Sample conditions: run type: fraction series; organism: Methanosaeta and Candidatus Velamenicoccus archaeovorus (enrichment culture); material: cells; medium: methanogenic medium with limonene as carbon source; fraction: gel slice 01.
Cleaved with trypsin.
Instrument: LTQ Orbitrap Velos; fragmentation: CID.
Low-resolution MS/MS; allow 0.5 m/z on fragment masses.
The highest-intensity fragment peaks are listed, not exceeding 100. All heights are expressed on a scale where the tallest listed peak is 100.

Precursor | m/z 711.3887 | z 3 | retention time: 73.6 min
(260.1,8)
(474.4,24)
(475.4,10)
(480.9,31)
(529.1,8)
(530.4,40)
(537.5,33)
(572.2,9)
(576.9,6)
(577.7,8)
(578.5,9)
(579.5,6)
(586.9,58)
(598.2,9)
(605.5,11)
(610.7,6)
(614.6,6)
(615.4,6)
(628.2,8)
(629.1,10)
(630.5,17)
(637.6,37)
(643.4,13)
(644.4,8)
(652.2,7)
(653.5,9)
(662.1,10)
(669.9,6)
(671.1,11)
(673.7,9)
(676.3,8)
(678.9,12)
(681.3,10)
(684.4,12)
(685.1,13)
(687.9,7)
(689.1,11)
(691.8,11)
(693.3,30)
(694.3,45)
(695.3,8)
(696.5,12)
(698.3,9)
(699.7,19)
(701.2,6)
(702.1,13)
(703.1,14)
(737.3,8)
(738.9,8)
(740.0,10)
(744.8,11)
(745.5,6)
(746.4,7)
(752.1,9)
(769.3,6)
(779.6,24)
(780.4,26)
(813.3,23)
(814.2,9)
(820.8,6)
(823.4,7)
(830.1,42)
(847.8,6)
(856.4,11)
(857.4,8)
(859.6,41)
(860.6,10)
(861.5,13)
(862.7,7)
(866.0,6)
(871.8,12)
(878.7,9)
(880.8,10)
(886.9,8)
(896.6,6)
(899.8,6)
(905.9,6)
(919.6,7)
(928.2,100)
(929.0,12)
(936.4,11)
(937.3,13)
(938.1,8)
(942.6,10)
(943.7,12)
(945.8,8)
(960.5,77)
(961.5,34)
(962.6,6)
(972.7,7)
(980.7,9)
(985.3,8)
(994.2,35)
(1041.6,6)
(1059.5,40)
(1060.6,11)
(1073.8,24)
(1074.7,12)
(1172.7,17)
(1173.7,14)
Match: M(+15.99)LVDTIGDVVITNDGVTILK - favoured, 80%; else M(+15.99)LVDTLGDVVITNDGVTILK - outside chance, 20%
I/L variants: identical fragment masses.
Peaks accounted for for the first candidate: 474.4 is y(4), 630.5 is y(6) +GV, 745.5 is y(7) +D, 859.6 is y(8) +N, 1073.8 is y(10) +IT, 537.5 is y(10)(2+), 746.4 is b(7), 861.5 is b(8) +D, 1059.5 is b(10) +VV, 530.4 is b(10)(2+), 637.6 is b(12)(2+) +IT, 752.1 is b(14)(2+) +ND, 780.4 is b(15)(2+) +G, 880.8 is b(17)(2+) +VT, 1041.6 is b(10)-H2O, 480.9 is y(9)(2+) or b(9)(2+), 586.9 is y(11)(2+) or b(11)(2+), 694.3 is b(13)(2+) or y(13)(2+), 942.6 is y(9)-H2O or b(9)-H2O, 960.5 is b(9) or y(9), 1172.7 is y(11) or b(11), 475.4 is y(4)+i, 860.6 is y(8)+i, 862.7 is b(8)+i, 1060.6 is b(10)+i, 1074.7 is y(10)+i